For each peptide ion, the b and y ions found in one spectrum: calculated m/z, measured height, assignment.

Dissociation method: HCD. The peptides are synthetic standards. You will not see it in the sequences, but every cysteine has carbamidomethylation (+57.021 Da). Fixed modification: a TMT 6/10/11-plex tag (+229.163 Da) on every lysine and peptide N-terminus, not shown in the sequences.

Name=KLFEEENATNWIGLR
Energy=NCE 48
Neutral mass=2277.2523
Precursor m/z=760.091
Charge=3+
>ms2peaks
[175.1190, 999] (y1)
[294.2177, 679] (b1^2)
[488.8152, 589] (b4^2)
[674.8793, 549] (b7^2)
[350.7597, 529] (b2^2)
[553.3365, 529] (b5^2)
[617.8578, 529] (b6^2)
[424.2939, 480] (b3^2)
[345.2245, 390] (y3)
[587.4281, 330] (b1)
[458.3085, 310] (y4)
[644.3879, 200] (y5)
[758.4308, 140] (y6)
[700.5121, 120] (b2)
[710.3978, 120] (b8^2)
[859.4785, 120] (y7)
[288.2030, 100] (y2)
[1044.5585, 100] (y9)
[930.5156, 90] (y8)
[976.6232, 80] (b4)
[847.5806, 60] (b3)
[1105.6658, 60] (b5)
[1173.6011, 60] (y10)
[1302.6437, 50] (y11)
[760.9217, 40] (b9^2)
[1234.7084, 30] (b6)
[1431.6863, 20] (y12)
//

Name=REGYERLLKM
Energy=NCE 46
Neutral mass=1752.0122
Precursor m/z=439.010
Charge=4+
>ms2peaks
[507.3162, 999] (y2)
[432.7243, 856] (b5^2)
[193.6393, 410] (b1^2)
[150.0583, 357] (y1)
[340.8523, 357] (b6^3)
[368.2030, 321] (b4^2)
[620.4003, 268] (y3)
[286.6713, 232] (b3^2)
[623.8589, 196] (b8^2)
[445.2964, 178] (y5^2)
[509.8177, 178] (y6^2)
[864.4413, 178] (b5)
[258.1606, 143] (b2^2)
[733.4844, 143] (y4)
[416.2417, 125] (b8^3)
[510.7748, 125] (b6^2)
[572.3354, 107] (b3)
[619.8600, 107] (y8^2)
[591.3493, 71] (y7^2)
[378.5470, 54] (b7^3)
//

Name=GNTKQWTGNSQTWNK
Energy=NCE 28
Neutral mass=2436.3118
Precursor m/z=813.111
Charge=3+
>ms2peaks
[637.8665, 999] (b7^2)
[830.9440, 999] (b11^2)
[777.4457, 888] (y4)
[490.3187, 833] (y2)
[587.3427, 833] (b6^2)
[676.3979, 777] (y3)
[723.3987, 777] (b9^2)
[881.4678, 721] (b12^2)
[376.2757, 666] (y1)
[494.3030, 666] (b5^2)
[766.9147, 666] (b10^2)
[666.3773, 333] (b8^2)
[430.2737, 278] (b4^2)
[992.5363, 278] (y6)
[1163.6007, 278] (y8)
[905.5042, 222] (y5)
[1031.5289, 222] (b14^2)
[974.5075, 166] (b13^2)
[287.1917, 111] (b1)
[401.2346, 111] (b2)
[502.2823, 111] (b3)
[987.5988, 111] (b5)
[1264.6483, 111] (y9)
[632.8278, 55] (y9^2)
[1076.0710, 55] (y14^2)
[1106.5792, 55] (y7)
[1173.6781, 55] (b6)
[1274.7257, 55] (b7)
[1450.7277, 55] (y10)
//

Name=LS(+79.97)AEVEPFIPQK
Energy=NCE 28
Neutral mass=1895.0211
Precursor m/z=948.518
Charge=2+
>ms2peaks
[601.3871, 999] (y3)
[958.5923, 350] (y6)
[938.4434, 240] (b6)
[1295.6486, 130] (b9)
[376.2757, 120] (y1)
[809.4008, 120] (b5)
[343.2543, 110] (b1)
[710.3323, 100] (b4)
[1087.6349, 90] (y7)
[714.4711, 70] (y4)
[1186.7034, 70] (y8)
[1386.7831, 60] (y10)
[510.2526, 50] (b2)
[581.2897, 30] (b3)
[1182.5646, 30] (b8)
[1315.7460, 30] (y9)
[504.3343, 20] (y2)
[861.5396, 10] (y5)
//

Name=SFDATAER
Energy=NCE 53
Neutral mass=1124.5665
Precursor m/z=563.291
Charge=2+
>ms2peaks
[579.2976, 999] (b3)
[175.1190, 959] (y1)
[317.2022, 300] (b1)
[547.2834, 270] (y5)
[650.3347, 210] (b4)
[464.2707, 160] (b2)
[304.1616, 70] (y2)
[375.1987, 60] (y3)
[751.3824, 50] (b5)
[476.2463, 30] (y4)
[662.3104, 20] (y6)
//

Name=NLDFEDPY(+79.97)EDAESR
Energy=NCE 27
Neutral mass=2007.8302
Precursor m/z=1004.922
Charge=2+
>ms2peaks
[963.4621, 999] (b6)
[1046.3827, 959] (y8)
[572.3242, 320] (b3)
[462.2307, 280] (y4)
[262.1510, 170] (y2)
[1437.5206, 140] (y11)
[848.4351, 100] (b5)
[1547.6140, 100] (b10)
[344.2131, 80] (b1)
[457.2972, 80] (b2)
[1161.4095, 60] (y9)
[175.1190, 50] (y1)
[577.2576, 50] (y5)
[719.3926, 40] (b4)
[1747.6937, 40] (b12)
[1552.5475, 30] (y12)
[391.1936, 20] (y3)
[1290.4521, 20] (y10)
[1432.5872, 20] (b9)
[1665.6316, 20] (y13)
[706.3002, 10] (y6)
//

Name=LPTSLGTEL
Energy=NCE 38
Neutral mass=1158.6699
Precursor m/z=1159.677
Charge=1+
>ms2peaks
[343.2543, 999] (b1)
[628.3867, 280] (b4)
[541.3547, 140] (b3)
[741.4708, 90] (b5)
[798.4922, 90] (b6)
[440.3070, 80] (b2)
[817.4302, 50] (y8)
[899.5400, 40] (b7)
[1028.5825, 30] (b8)
[261.1445, 20] (y2)
[532.2977, 20] (y5)
[419.2137, 10] (y4)
//

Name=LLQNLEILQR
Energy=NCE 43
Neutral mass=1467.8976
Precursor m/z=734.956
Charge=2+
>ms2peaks
[343.2543, 999] (b1)
[175.1190, 849] (y1)
[698.4398, 609] (b4)
[940.5665, 579] (b6)
[456.3383, 490] (b2)
[529.3456, 390] (y4)
[584.3969, 390] (b3)
[1126.6578, 230] (y9)
[811.5239, 210] (b5)
[416.2616, 160] (y3)
[303.1775, 150] (y2)
[1013.5738, 140] (y8)
[1053.6505, 120] (b7)
[885.5153, 110] (y7)
[771.4723, 90] (y6)
[658.3882, 70] (y5)
[1166.7346, 30] (b8)
//